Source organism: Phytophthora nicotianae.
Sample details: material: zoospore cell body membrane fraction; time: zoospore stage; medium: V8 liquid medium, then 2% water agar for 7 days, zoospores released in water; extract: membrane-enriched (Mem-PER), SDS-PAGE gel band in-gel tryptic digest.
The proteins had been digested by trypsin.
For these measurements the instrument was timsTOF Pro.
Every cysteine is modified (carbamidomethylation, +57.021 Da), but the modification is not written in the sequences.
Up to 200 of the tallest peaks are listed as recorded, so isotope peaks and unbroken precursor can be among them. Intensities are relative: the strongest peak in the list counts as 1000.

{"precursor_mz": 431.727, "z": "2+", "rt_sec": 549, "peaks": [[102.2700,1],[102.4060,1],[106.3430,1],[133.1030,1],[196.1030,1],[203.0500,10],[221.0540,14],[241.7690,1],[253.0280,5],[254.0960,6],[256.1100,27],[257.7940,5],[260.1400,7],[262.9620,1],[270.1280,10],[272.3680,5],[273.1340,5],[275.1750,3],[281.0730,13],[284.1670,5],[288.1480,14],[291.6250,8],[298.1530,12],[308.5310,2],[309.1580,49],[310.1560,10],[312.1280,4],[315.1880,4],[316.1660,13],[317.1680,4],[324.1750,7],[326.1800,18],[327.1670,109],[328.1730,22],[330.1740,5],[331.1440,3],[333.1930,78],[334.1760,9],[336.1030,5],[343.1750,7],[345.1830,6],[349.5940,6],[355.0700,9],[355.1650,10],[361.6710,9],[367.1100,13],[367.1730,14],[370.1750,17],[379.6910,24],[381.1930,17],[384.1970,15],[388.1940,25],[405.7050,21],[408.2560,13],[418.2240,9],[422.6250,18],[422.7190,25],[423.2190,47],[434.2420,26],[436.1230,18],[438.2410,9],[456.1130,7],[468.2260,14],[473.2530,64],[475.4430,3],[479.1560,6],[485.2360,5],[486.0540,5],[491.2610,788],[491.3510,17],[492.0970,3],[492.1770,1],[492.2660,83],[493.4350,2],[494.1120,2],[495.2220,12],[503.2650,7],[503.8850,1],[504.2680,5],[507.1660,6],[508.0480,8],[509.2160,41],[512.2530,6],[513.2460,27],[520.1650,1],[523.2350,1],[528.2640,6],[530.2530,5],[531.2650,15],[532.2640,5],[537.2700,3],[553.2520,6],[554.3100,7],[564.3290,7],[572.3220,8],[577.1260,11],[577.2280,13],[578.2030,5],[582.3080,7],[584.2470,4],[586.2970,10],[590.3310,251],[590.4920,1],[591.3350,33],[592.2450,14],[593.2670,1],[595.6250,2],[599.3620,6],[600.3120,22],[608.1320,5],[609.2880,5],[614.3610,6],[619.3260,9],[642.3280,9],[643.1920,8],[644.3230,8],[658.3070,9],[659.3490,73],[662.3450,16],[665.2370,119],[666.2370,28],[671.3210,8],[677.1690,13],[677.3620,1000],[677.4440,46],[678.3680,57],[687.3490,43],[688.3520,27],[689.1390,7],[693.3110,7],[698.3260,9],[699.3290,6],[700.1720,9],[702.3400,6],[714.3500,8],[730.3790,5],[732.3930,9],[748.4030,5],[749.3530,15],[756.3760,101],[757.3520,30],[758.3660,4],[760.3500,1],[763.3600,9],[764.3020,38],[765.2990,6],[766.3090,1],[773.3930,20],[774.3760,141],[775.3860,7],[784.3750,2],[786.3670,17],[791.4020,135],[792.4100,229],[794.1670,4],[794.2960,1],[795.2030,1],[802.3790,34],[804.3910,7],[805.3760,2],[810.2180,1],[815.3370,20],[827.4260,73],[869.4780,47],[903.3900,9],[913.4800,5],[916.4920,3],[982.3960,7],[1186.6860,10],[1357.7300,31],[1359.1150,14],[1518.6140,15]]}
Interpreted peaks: 333.1930 -> y2 | 434.2420 -> y3 | 491.2610 -> y4 | 590.3310 -> y5 | 677.3620 -> y6 | 791.4020 -> y7 | 530.2530 -> b6 | 316.1660 -> y2-NH3 | 473.2530 -> y4-H2O | 572.3220 -> y5-H2O | 659.3490 -> y6-H2O | 773.3930 -> y7-H2O | 774.3760 -> y7-NH3 | 355.1650 -> b4-NH3 | 512.2530 -> b6-H2O | 698.3260 -> b7-H2O | 422.7190 -> prec-H2O²⁺ | 317.1680 -> y2-NH3+i | 591.3350 -> y5+i | 678.3680 -> y6+i | 699.3290 -> b7-H2O+i | 775.3860 -> y7-NH3+i
Proposed sequence: ANSVGTWK
Assignment confidence: very strong, 99%
Also possible: none
Modifications: none | Elemental formula: C38H59N11O12 | Calculated monoisotopic mass: 861.4345 Da | Bond coverage: 6 of 7 | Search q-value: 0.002 | Order not shown by the fragments: W7-K8